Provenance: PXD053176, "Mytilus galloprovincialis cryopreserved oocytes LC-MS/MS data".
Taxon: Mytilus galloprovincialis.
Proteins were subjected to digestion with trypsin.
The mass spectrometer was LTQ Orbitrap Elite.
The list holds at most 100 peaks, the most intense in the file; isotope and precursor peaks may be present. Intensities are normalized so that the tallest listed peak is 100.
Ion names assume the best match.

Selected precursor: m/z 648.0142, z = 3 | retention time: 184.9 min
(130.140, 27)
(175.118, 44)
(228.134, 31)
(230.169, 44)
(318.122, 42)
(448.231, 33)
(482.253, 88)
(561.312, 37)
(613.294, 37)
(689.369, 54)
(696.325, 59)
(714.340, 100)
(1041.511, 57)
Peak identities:
mz,ion
175.118,y1 +R
448.231,y3 +LC(cam)
561.312,y4 +L
689.369,y5 +Q
482.253,b2 +(tmt)-HD
613.294,b3 +M
714.340,b4 +T
1041.511,b7 +LVD
318.122,y2-NH3
696.325,b4-H2O
228.134,int. VQ
230.169,intact tag
130.140,reporter
Putative peptide: (tmt)-HDMTLVDLVQLLC(cam)R 99%
Elemental formula: C81[13C]4H145N22[15N]O24S2
Matched intensity: 100%
Protein match: allantoinase (MGAL_10B027128, A0A8B6DPN2)
Precursor neutral mass: 1941.021 Da